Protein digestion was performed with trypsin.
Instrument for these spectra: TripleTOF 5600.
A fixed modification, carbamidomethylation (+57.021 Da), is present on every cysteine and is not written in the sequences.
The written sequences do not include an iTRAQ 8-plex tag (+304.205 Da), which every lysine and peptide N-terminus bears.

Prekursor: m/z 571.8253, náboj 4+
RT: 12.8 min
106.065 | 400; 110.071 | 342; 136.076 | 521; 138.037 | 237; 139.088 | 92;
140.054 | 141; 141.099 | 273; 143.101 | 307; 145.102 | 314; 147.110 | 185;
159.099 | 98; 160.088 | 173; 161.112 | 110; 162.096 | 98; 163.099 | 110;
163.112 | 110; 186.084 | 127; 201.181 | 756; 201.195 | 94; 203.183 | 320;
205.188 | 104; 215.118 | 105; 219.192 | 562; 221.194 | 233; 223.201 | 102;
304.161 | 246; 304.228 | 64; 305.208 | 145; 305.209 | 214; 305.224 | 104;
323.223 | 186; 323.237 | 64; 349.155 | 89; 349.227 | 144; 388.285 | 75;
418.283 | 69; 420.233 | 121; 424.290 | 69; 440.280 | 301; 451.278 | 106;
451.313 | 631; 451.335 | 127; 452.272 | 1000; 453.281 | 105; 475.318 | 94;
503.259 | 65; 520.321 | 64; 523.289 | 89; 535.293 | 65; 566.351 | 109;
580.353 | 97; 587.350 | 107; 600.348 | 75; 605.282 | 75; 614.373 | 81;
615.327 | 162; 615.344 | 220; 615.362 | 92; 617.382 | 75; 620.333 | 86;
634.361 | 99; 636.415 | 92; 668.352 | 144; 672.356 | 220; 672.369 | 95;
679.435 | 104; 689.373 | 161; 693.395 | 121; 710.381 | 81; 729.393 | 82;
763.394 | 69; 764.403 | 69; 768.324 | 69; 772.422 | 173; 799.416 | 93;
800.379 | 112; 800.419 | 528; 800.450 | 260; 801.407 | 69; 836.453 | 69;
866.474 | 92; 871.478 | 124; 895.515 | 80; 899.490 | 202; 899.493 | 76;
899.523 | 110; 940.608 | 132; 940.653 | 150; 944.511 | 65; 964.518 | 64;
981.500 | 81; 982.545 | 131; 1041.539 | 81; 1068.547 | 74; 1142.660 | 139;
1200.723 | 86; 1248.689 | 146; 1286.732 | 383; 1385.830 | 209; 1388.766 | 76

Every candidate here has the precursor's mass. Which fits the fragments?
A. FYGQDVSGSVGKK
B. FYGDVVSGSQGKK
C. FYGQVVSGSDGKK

Candidate C. Ion matches (b and y): 5 for A, 4 for B and 8 for C.

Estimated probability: 0.99
Fragment matches: Y immonium (136.076); a1 (424.290); y1 (451.313); a2 (587.350); b2 (615.344); b3 (672.369); b4 (800.419); b5 (899.493); y3 (940.653); b7-NH3 (1068.547); p++ (1142.660); y7 (1286.732); y8 (1385.830)